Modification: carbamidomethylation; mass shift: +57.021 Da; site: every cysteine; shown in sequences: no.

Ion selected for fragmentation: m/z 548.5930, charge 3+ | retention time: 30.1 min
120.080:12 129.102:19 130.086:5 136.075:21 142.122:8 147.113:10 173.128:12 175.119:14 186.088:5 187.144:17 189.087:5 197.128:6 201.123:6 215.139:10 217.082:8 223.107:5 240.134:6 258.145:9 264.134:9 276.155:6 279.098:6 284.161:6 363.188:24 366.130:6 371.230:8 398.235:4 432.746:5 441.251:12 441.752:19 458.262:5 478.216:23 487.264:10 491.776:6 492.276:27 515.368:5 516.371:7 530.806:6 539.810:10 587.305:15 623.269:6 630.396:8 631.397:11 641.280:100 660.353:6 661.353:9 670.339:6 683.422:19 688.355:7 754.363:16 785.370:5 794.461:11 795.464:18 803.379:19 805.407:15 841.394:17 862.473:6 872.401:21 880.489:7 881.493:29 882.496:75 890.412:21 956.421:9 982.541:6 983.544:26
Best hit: KELSETDSIYDSEK (confidence 99%)
Molecular formula: C69H110N16O30
Monoisotopic mass: 1642.7574 Da
Precursor error: -0.1 ppm
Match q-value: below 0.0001
Order not shown by the fragments: K1-E2
Annotation: 129.102 -> y1-H2O+ | 130.086 -> y1-NH3+ | 136.075 -> Y immonium | 147.113 -> y1+ | 173.128 -> internal LS-CO | 189.087 -> internal SE-CO | 201.123 -> internal LS | 217.082 -> internal SE | 240.134 -> b2-H2O+ | 258.145 -> b2+ | 276.155 -> y2+ | 279.098 -> internal YD | 363.188 -> y3+ | 366.130 -> internal YDS | 371.230 -> b3+ | 458.262 -> b4+ | 478.216 -> y4+ | 587.305 -> b5+ | 623.269 -> y5-H2O+ | 641.280 -> y5+ | 670.339 -> b6-H2O+ | 688.355 -> b6+ | 754.363 -> y6+ | 785.370 -> b7-H2O+ | 803.379 -> b7+ | 841.394 -> y7+ | 872.401 -> b8-H2O+ | 890.412 -> b8+ | 956.421 -> y8+

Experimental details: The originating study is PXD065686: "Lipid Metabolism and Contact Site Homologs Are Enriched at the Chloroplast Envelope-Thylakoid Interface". The sample analysed here came from Lathyrus oleraceus. The protein sample was treated with trypsin for digestion. The experiment used Orbitrap Eclipse as its mass spectrometer.